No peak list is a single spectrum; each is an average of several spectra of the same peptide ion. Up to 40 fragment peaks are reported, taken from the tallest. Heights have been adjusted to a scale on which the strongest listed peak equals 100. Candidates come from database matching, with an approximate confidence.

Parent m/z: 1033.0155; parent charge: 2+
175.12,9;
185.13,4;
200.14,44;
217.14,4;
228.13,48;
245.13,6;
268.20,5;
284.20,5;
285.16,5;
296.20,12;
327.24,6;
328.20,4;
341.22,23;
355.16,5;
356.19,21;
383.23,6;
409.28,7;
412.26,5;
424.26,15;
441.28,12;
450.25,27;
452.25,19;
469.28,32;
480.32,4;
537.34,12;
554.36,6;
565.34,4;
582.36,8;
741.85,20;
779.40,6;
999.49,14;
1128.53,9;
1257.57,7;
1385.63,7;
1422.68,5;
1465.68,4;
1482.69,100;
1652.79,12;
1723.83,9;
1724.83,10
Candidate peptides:
* N(deam)IIAGLPGAEEGYTLDQFR | 0.99
Modifications: deamidation on N1 | Intensity explained: 46% | Backbone bonds with an ion: 10 of 18 | From protein: Mannonate dehydratase (uxuA, P24215) | Protein's organism: Escherichia coli | Residues the ladder does not order: N1-I3, G5-L6, G8-A9, G12-Y13, T14-D16, Q17-F18
Fragment ions:
y13	1482.69
y3	450.25
y13^2	741.85
b5-18	452.25
y8	999.49
y15	1652.79
y16 M+1	1724.83
y1	175.12
y9	1128.53
y16	1723.83
y10	1257.57
y12	1385.63
y6	779.40
internal PGAE	355.16
internal IA	185.13

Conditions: The sample originates from Escherichia coli. Fragmented by HCD.